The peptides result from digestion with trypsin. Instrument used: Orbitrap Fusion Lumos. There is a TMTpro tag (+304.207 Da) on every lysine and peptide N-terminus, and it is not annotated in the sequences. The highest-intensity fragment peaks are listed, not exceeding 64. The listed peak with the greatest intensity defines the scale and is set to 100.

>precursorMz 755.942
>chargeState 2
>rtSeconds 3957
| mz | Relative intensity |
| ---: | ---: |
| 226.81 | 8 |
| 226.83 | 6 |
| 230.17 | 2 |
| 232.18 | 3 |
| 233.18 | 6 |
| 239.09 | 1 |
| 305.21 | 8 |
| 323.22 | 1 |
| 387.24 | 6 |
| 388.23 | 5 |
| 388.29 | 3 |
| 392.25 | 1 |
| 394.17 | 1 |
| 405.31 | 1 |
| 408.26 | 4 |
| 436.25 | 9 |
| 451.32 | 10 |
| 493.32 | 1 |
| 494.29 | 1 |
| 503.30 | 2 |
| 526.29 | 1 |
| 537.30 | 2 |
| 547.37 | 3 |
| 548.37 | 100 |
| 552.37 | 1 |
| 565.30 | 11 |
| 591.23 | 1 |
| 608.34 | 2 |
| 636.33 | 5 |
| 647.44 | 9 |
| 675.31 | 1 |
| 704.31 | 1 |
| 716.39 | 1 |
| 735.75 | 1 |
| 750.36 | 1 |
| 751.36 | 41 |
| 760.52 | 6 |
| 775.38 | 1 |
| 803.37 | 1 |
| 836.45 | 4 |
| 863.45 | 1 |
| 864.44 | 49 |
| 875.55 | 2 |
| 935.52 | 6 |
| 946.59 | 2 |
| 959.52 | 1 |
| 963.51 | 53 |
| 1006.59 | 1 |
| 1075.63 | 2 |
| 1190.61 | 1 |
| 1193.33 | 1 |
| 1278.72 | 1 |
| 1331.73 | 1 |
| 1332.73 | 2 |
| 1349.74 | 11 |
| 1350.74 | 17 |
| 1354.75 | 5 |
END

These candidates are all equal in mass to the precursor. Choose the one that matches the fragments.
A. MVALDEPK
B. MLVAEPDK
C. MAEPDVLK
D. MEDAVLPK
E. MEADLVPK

The answer is MEADLVPK, option E.

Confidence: 99%
Annotation:
548.37  y2
963.51  b6
864.44  b5
751.36  b4
565.30  b2
451.32  y1
436.25  b1
647.44  y3
305.21  cleaved tag
760.52  y4
935.52  a6
636.33  b3
408.26  a1
836.45  a5
946.59  y6
875.55  y5
1075.63  y7
537.30  a2
608.34  a3